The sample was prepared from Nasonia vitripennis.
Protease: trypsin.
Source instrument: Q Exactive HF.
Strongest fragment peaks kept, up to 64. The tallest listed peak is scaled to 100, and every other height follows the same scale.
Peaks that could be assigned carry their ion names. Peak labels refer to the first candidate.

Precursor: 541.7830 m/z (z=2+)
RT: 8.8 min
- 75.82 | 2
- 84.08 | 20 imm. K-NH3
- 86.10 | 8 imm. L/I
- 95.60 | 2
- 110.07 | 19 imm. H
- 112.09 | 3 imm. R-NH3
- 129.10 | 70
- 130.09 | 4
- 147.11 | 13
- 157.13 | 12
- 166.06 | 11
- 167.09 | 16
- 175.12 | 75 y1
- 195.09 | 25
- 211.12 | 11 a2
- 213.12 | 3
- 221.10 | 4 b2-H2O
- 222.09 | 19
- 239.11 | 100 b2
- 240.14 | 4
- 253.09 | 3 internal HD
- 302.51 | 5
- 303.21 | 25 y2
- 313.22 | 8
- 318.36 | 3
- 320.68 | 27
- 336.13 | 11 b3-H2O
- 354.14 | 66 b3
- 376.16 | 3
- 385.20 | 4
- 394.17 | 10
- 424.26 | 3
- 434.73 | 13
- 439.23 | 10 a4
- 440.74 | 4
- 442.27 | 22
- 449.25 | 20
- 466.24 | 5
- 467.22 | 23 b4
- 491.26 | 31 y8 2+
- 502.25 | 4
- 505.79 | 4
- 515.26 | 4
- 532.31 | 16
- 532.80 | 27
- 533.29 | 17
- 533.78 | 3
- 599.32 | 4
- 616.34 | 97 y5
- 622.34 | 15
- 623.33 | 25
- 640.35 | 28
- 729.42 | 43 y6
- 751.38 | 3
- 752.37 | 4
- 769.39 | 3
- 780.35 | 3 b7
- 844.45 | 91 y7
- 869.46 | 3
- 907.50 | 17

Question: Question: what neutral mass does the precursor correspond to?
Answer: From (m/z − 1.00728) × 2 we get 1081.551 Da.

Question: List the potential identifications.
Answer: THDIPSEKR - very high, 99%

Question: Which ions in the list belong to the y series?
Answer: y1, y2, y5, y6, y7 and y8.